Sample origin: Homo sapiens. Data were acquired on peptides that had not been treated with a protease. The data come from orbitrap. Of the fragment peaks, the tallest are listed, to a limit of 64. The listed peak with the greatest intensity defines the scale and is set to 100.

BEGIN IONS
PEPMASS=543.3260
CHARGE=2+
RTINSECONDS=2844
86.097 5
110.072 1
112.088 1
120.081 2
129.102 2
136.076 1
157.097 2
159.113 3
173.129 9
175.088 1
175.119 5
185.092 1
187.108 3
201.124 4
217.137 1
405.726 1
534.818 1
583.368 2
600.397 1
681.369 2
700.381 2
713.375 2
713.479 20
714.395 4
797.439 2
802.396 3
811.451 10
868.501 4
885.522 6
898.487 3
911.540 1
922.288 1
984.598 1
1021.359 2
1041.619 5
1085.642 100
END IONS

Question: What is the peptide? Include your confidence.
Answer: TVGDLGIVRR - very high

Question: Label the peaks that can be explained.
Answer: 175.119 (y1) | 600.397 (y5) | 713.479 (y6) | 885.522 (y8) | 984.598 (y9) | 201.124 (b2) | 911.540 (b9) | 583.368 (y5-NH3) | 868.501 (y8-NH3) | 173.129 (a2) | 534.818 (prec-NH3²⁺) | 1085.642 (prec) | 86.097 (imm L/I) | 112.088 (imm R-NH3)